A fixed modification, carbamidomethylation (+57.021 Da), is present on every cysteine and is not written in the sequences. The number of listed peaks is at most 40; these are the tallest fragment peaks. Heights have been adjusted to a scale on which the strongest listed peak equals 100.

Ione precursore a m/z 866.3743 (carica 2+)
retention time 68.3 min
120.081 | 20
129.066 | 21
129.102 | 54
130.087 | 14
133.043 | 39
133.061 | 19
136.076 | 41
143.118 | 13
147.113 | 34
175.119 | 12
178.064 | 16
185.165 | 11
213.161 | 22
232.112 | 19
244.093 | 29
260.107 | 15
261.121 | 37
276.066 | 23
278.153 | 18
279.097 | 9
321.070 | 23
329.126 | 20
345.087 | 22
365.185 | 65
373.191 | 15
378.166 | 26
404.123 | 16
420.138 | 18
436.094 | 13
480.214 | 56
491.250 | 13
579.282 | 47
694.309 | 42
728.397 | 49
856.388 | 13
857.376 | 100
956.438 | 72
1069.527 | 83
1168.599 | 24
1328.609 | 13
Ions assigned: 147.113 -> y1; 278.153 -> y2; 365.185 -> y3; 480.214 -> y4; 579.282 -> y5; 694.309 -> y6; 857.376 -> y7; 956.438 -> y8; 1069.527 -> y9; 1168.599 -> y10; 129.066 -> b2; 244.093 -> b3; 404.123 -> b4; 129.102 -> y1-H2O; 130.087 -> y1-NH3; 185.165 -> internal VL-CO; 213.161 -> internal VL; 232.112 -> internal CV-CO; 260.107 -> internal CV; 276.066 -> internal DC; 279.097 -> internal YD; 321.070 -> internal CC; 373.191 -> internal CVL; 378.166 -> internal VYD; 420.138 -> internal CCV; 436.094 -> internal DCC; 491.250 -> internal LVYD; 133.043 -> immonium C(cam); 136.076 -> immonium Y
First choice: GADCCVLVYDVN[Deamidated]SMK
Chance of being right: 0.99
Modifications: deamidation on N12
Chemical formula: C71H114N18O26S3
Calculated monoisotopic mass: 1730.7314 Da
Mass error: +1.5 ppm
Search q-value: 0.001
From protein: Ras-related protein RABG3f (RABG3F, Q9LS94)
Location: 80-94
Taxon: Arabidopsis thaliana
Measured neutral mass: 1730.734 Da
Residues whose order the peaks leave open: G1-A2

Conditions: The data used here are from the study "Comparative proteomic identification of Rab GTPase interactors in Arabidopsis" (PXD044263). organism=Arabidopsis thaliana. Sample conditions: strain: Col-0; material: roots; treatment: naphthyl acetic acid; dose: 5 µM; time: 3 days after treatment (17 days growth); medium: 0.3x Murashige and Skoog, 1% sucrose, liquid; extract: anti-GFP co-immunoprecipitation of crosslinked microsomes. The peptides result from digestion with trypsin. Data were collected on Q Exactive.